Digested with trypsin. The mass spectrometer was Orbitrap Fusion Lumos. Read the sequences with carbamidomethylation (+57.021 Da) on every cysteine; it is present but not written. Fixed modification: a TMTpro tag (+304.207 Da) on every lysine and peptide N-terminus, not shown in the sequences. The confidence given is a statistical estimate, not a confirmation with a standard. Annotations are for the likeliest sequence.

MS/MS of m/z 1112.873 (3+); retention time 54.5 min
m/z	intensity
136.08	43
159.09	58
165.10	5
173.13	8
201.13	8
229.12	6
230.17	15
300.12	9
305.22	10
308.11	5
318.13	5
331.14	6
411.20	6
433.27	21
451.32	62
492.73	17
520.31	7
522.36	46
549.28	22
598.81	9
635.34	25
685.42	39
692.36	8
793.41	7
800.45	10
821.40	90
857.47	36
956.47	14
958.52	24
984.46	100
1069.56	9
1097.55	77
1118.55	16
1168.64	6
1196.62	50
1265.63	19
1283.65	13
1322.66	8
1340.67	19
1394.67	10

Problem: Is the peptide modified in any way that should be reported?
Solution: No, there is none to report.

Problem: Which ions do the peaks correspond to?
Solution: y1 +K (451.32) | y2 +A (522.36) | y3 +Y (685.42) | y4 +D (800.45) | y5 +G (857.47) | y6 +T (958.52) | y7 +C (1118.55) | y8 +F (1265.63) | y9 +E (1394.67) | b1 +Q (433.27) | b2 +S (520.31) | b3 +D (635.34) | b4 +G (692.36) | b5 +E (821.40) | b6 +Y (984.46) | b7 +L (1097.55) | b8 +V (1196.62) | b9 +S (1283.65) | b10 +G (1340.67) | b10-H2O (1322.66) | a5 (793.41) | a6 (956.47) | a7 (1069.56) | internal TV-CO (173.13) | internal TV (201.13) | internal VE (229.12) | internal SET-H2O (300.12) | internal FC (308.11) | internal SET (318.13) | internal SGW (331.14) | immonium Y (136.08) | immonium W (159.09) | intact tag (305.22)

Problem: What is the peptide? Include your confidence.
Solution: QSDGEYLVSGWSETVEFCTGDYAK (firm, 99%)

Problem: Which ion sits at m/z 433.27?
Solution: The peak at m/z 433.27 is the ion b1, which here means the first residue (Q), charge 1+.

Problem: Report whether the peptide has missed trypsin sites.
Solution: No missed sites.

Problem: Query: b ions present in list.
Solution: b1, b2, b3, b4, b5, b6, b7, b8, b9 and b10.